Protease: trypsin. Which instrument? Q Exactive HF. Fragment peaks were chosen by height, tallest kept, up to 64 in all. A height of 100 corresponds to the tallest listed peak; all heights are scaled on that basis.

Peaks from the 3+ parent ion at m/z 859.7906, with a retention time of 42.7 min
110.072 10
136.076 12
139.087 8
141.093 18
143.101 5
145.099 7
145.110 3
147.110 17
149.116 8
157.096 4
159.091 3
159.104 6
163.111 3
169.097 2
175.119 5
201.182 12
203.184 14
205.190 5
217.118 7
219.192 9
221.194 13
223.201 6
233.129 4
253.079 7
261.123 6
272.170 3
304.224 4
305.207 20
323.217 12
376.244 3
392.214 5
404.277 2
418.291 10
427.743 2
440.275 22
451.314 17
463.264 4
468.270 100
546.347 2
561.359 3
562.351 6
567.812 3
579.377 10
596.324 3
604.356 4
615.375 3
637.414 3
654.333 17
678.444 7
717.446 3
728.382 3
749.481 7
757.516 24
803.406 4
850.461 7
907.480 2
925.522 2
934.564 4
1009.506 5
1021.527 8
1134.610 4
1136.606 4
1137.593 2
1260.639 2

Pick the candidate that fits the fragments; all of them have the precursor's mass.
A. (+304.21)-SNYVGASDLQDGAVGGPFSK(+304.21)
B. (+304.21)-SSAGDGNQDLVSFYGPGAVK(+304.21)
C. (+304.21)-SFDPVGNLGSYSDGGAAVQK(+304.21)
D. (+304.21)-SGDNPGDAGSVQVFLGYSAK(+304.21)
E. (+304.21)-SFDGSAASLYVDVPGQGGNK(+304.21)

Choose C, (+304.21)-SFDPVGNLGSYSDGGAAVQK(+304.21). Compare the matched b and y ions: 1 for A, 2 for B, 10 for C, 1 for D and 2 for E.

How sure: 0.99
Labelled peaks: 136.076 Imm-Y | 451.314 y1 | 562.351 y2-NH3 | 579.377 y2 | 654.333 b3 | 678.444 y3 | 749.481 y4 | 850.461 b5 | 907.480 b6 | 934.564 y7 | 1021.527 b7 | 1134.610 b8 | 1260.639 b10-H2O